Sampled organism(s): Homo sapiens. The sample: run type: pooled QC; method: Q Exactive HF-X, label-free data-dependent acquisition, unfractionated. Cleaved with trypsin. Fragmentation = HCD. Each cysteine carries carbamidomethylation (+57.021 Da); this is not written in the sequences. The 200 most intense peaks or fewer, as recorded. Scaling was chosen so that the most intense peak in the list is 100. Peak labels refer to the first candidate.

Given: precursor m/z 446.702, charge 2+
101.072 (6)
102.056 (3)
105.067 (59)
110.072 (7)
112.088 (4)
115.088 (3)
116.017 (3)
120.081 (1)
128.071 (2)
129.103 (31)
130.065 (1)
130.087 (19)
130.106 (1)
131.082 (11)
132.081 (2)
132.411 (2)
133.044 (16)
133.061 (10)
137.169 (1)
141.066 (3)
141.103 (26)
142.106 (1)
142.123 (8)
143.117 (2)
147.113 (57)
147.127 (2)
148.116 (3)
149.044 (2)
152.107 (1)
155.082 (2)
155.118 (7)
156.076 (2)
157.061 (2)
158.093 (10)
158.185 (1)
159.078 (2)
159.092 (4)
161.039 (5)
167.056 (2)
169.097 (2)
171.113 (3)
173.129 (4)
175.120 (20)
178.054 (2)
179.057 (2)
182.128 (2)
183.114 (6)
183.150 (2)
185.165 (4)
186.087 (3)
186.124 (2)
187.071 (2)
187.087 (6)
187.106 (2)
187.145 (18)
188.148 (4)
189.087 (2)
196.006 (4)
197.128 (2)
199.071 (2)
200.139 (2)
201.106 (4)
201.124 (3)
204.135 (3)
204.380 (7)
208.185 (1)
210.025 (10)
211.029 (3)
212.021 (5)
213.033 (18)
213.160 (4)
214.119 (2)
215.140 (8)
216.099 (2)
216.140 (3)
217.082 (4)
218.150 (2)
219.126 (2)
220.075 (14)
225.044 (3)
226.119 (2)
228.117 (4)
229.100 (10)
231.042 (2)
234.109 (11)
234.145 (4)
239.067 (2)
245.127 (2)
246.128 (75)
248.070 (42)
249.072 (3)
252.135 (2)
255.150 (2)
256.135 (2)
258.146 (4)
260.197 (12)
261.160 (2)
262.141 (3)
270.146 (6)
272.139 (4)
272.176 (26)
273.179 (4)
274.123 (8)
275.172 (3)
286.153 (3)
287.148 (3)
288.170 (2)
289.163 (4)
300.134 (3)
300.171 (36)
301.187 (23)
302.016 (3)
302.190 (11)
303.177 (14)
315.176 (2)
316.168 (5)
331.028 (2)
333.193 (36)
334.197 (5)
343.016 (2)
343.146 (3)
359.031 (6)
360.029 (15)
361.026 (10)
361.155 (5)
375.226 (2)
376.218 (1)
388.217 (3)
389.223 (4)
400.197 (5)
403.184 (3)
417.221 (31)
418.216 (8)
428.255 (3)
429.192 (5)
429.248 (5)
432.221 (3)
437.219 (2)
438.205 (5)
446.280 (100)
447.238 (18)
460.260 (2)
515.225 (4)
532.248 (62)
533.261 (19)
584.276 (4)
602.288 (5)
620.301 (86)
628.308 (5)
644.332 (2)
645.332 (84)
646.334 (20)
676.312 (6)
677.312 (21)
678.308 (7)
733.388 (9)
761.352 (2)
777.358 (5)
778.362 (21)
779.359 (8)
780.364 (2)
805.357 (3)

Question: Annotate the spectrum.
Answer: 101.072 [imm(Q)], 112.088 [imm(R-NH3)], 133.044 [imm(C(cam))], 158.093 [y1-NH3], 175.120 [y1], 220.075 [a2], 248.070 [b2], 249.072 [b2 iso1], 272.139 [y2-NH3], 289.163 [y2], 343.146 [b3-H2O], 361.155 [b3], 400.197 [y3-NH3], 403.184 [y6²⁺], 417.221 [y3], 515.225 [y4-NH3], 532.248 [y4], 628.308 [y5-NH3], 645.332 [y5], 646.334 [y5 iso1], 805.357 [y6]

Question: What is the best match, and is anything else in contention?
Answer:
1. SCIDQNR, probability 0.99

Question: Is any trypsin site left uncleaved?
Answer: None were missed.